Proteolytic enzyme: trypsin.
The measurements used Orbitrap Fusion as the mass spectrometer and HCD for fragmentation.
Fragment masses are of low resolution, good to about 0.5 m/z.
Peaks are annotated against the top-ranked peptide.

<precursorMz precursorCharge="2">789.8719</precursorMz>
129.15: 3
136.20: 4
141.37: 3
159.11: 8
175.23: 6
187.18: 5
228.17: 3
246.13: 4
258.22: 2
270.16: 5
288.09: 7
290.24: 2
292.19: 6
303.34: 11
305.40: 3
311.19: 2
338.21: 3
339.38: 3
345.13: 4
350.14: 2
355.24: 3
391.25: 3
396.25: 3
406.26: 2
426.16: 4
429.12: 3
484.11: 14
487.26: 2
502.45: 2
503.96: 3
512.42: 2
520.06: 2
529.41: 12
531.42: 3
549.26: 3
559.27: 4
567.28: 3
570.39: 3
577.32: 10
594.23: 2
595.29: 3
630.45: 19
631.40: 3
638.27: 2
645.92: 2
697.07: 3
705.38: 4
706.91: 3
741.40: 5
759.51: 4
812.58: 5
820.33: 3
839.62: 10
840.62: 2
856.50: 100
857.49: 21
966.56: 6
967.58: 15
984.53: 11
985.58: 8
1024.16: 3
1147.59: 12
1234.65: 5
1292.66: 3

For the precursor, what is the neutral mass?
M = (m/z − 1.00728) × 2 = 1577.729 Da.

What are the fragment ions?
mz,ion
175.23,y1
303.34,y2
529.41,y4
630.45,y5
759.51,y6
856.50,y7
984.53,y8
1234.65,y10
697.07,y12^2+
187.18,b2
288.09,b3
345.13,b4
595.29,b6
820.33,b8
512.42,y4-NH3
741.40,y6-H2O
839.62,y7-NH3
966.56,y8-H2O
967.58,y8-NH3
484.11,y8-H2O^2+
270.16,b3-H2O
577.32,b6-H2O
705.38,b7-H2O
159.11,a2
567.28,a6
1147.59,b11 or y9
136.20,immonium Y
631.40,y5 iso1
840.62,y7-NH3 iso1
857.49,y7 iso1
985.58,y8 iso1

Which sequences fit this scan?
{"GETGSYQPETPEKR": 0.99}

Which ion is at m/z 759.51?
The peak at m/z 759.51 is y6: the last 6 residues (ETPEKR), charge 1+.

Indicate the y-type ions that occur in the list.
y1, y2, y4, y5, y6, y7, y8, y10 and y12.

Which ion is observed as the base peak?
m/z 856.50 is y7: the last 7 residues (PETPEKR), charge 1+.